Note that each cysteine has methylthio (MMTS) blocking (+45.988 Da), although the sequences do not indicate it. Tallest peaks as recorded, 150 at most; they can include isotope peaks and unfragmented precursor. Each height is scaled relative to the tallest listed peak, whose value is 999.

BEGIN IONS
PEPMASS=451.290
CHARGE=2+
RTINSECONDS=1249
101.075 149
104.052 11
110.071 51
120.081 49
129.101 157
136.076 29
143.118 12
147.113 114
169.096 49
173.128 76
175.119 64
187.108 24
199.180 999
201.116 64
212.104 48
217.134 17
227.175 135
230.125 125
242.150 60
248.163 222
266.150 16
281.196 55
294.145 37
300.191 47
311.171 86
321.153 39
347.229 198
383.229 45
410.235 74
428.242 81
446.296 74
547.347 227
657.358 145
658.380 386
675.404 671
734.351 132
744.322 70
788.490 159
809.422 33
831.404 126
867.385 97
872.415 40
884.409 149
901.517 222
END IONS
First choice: LIQTVVTK 99%
Molecular formula: C41H76N10O12
Monoisotopic mass: 900.5644 Da
Bond coverage: 7 of 7
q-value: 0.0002
Protein match: ATP synthase subunit g (EOD39_15263, A0A444UDE5)
Precursor neutral mass: 900.565 Da
Residues whose order the peaks leave open: none
Matched peaks: 129.101 y(1)-H2O, 147.113 y(1), 199.180 a(2), 227.175 b(2), 242.150 IQ internal, 248.163 y(2), 300.191 TVV internal, 347.229 y(3), 446.296 y(4), 547.347 y(5), 658.380 y(6)-NH3, 675.404 y(6), 788.490 y(7)

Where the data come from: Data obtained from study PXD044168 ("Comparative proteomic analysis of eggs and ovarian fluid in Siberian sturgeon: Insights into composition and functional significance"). Sample from Acipenser baerii. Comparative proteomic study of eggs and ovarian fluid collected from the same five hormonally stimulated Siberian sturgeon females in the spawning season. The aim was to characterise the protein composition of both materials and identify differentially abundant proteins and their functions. Proteolysis was carried out with trypsin. Instrument of acquisition: Orbitrap Exploris 480.